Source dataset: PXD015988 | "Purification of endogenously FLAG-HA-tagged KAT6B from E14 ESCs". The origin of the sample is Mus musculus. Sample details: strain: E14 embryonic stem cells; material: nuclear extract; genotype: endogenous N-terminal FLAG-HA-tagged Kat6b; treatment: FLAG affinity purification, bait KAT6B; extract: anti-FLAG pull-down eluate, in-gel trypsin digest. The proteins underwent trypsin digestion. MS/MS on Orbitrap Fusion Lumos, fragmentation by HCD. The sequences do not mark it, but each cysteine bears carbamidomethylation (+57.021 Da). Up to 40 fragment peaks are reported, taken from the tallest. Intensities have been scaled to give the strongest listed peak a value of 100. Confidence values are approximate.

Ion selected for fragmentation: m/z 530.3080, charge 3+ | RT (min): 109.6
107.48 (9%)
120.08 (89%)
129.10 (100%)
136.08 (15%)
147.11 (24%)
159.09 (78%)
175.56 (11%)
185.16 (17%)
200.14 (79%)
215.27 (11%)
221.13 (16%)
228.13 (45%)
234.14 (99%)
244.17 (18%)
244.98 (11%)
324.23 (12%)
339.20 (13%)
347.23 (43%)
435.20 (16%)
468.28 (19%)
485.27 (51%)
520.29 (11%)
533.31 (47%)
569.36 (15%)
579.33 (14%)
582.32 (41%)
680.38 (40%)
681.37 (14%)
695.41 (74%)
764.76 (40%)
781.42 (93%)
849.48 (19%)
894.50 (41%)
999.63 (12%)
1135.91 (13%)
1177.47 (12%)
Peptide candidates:
1. NLKEPLLTFWLSK - high, 99%
Formula: C77H121N17O19
Theoretical neutral mass: 1587.9025 Da
Precursor mass error: -0.2 ppm
Intensity explained: 81%
Bonds covered: 10 of 12
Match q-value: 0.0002
Protein: Rac GTPase-activating protein 1 (Racgap1, Q9WVM1)
Protein positions: 429-441
Organism: Mus musculus
Order not fixed by the main ion series: N1-L2, K3-E4
Labelled peaks: y1 +K (147.11) | y2 +S (234.14) | y3 +L (347.23) | y4 +W (533.31) | y5 +F (680.38) | y6 +T (781.42) | y7 +L (894.50) | b2 +NL (228.13) | b4 +KE (485.27) | b5 +P (582.32) | b6 +L (695.41) | y1-H2O (129.10) | b3-NH3 (339.20) | b9-NH3++ (520.29) | a2 (200.14) | internal PLL (324.23) | internal TFW (435.20) | internal LKEP (468.28) | immonium F (120.08) | immonium W (159.09)